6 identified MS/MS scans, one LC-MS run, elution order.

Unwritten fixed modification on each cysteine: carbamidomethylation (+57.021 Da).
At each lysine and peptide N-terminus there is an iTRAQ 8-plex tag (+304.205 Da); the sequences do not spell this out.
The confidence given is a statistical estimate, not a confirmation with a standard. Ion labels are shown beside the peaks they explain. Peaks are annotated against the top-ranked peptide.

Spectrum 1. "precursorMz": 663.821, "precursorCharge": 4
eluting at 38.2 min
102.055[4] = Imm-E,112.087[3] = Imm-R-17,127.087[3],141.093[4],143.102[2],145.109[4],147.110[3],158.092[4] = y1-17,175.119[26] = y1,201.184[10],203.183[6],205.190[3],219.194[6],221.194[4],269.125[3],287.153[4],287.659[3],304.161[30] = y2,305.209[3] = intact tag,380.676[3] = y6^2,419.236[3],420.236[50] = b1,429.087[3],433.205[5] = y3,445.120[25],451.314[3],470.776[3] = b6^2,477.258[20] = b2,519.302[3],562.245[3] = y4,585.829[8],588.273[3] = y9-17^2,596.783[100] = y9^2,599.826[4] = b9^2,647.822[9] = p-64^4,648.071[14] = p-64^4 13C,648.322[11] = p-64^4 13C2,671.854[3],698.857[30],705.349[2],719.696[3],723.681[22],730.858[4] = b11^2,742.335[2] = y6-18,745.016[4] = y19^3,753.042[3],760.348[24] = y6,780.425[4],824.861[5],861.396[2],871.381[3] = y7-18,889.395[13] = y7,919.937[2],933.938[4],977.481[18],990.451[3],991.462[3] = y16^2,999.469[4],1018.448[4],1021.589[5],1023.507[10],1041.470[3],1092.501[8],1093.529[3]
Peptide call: DGPPLRGSNM(ox)DFREPTEEER [0.99]
Modified residues: oxidation on M10
Theoretical neutral mass: 2651.2552 Da
Share of listed intensity explained: 59%
Measured neutral mass: 2651.255 Da
Stretches of unproven order: L5-R6, G7-N9, M10-D11, F12-R13, P15-T16

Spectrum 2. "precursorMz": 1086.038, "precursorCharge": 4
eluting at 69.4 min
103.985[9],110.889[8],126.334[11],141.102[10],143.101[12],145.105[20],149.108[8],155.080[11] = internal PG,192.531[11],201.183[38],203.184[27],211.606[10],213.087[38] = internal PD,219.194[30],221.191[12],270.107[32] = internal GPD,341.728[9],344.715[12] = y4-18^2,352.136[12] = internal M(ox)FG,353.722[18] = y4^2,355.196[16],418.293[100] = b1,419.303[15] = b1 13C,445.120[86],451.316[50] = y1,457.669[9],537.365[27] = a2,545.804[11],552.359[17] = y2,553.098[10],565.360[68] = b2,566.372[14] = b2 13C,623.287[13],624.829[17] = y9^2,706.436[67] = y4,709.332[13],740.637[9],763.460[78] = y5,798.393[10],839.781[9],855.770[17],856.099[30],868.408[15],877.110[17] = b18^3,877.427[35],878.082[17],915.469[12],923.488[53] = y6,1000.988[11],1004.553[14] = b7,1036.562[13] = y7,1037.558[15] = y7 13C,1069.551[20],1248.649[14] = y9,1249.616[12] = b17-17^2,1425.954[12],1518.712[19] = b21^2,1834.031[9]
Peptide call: LFPGGLDQKDM(ox)HGDSEYNIM(ox)FGPDICGPGTK [0.90]
Modified residues: oxidation on M11 and oxidation on M20
Theoretical neutral mass: 4340.1320 Da
Share of listed intensity explained: 56%
Measured neutral mass: 4340.123 Da
Stretches of unproven order: P3-D7, Q8-N18, I19-F21, P23-D24, P28-G29

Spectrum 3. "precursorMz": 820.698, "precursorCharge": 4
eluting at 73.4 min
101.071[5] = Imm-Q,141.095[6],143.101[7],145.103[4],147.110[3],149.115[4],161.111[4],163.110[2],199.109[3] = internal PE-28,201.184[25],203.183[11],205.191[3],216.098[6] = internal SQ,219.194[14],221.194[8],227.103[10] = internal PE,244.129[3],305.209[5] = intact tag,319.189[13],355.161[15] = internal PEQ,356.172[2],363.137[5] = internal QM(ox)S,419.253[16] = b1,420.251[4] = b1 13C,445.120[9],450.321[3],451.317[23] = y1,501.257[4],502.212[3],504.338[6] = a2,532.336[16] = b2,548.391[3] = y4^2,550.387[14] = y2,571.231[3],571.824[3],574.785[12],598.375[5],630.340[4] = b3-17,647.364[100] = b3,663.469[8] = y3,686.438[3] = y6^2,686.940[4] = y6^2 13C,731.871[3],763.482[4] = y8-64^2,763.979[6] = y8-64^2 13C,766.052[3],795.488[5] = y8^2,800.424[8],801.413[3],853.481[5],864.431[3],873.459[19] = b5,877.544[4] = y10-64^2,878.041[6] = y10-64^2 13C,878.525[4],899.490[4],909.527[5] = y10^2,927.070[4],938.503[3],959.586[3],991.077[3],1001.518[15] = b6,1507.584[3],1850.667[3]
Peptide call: NLDPEQM(ox)SQVLDAM(ox)FEKLVK [0.99]
Modified residues: oxidation on M7 and oxidation on M14
Theoretical neutral mass: 3278.7659 Da
Share of listed intensity explained: 61%
Measured neutral mass: 3278.763 Da
Stretches of unproven order: P4-E5, M7-V10, L11-D12, A13-M14, F15-E16

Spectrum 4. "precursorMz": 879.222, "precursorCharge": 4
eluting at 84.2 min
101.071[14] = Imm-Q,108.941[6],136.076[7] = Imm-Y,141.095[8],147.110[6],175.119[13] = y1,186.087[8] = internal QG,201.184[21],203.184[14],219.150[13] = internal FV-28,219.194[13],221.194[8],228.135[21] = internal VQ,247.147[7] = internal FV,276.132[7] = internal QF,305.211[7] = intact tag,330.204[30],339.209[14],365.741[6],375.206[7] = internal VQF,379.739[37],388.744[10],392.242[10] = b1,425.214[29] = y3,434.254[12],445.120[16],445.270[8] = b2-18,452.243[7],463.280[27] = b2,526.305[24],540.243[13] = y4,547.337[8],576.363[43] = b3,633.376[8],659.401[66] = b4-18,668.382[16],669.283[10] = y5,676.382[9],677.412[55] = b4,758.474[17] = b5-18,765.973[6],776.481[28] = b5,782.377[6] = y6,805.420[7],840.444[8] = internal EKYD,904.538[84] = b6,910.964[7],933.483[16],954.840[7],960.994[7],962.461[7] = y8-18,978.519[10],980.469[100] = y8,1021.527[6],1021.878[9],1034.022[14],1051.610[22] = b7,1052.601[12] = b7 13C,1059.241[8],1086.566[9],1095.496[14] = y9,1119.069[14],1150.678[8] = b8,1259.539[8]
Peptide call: SALTVQFVQGIFVEKYDPTIEDSYR [0.99]
Modified residues: only the fixed ones
Theoretical neutral mass: 3512.8653 Da
Share of listed intensity explained: 63%
Measured neutral mass: 3512.859 Da
Stretches of unproven order: Q9-Y16, P18-T19, S23-Y24

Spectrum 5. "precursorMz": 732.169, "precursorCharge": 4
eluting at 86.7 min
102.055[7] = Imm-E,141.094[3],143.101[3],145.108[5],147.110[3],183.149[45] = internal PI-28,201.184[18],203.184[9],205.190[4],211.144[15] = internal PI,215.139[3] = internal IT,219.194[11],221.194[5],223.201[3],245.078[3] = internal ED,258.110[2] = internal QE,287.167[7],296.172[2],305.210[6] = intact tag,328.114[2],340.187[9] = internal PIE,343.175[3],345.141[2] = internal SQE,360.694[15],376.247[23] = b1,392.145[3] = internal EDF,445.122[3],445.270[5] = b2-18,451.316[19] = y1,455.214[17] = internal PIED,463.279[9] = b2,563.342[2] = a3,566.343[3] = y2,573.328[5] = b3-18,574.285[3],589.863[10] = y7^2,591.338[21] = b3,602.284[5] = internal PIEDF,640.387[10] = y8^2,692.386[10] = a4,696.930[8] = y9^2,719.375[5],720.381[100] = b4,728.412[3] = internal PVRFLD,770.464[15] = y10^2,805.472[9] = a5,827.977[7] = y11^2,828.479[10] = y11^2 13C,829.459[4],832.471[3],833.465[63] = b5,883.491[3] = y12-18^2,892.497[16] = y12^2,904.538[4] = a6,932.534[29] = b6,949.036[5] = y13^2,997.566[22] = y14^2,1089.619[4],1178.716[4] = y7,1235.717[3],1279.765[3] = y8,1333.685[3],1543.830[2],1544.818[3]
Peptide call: ASQELVPIEDFITPVRFLDK [0.99]
Modified residues: only the fixed ones
Theoretical neutral mass: 2924.6473 Da
Share of listed intensity explained: 81%
Measured neutral mass: 2924.647 Da
Stretches of unproven order: P14-L18

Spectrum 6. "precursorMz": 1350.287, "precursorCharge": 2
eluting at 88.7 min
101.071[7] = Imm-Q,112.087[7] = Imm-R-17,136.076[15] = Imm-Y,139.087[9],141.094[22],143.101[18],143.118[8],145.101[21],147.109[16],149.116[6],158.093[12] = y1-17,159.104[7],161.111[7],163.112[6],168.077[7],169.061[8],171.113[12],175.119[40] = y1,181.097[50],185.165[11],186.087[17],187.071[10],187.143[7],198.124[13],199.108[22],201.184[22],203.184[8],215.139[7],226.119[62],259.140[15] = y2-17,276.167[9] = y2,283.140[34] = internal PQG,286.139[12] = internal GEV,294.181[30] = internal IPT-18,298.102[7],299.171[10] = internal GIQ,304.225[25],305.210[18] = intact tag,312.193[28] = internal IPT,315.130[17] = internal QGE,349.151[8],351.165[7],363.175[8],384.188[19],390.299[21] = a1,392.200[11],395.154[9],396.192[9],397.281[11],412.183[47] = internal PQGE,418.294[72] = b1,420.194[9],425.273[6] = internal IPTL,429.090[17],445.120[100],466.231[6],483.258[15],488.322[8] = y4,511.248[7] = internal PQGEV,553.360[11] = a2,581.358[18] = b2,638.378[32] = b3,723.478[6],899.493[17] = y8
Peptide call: LYGIQGIPTLIVLDPQGEVITR [0.90]
Modified residues: only the fixed ones
Theoretical neutral mass: 2698.5576 Da
Share of listed intensity explained: 44%
Measured neutral mass: 2698.559 Da
Stretches of unproven order: I4-D14, P15-E18, V19-I20

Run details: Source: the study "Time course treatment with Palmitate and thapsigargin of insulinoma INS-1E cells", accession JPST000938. organism=Rattus rattus. The protease here was trypsin. Fragmentation: HCD; instrument: LTQ Orbitrap Velos.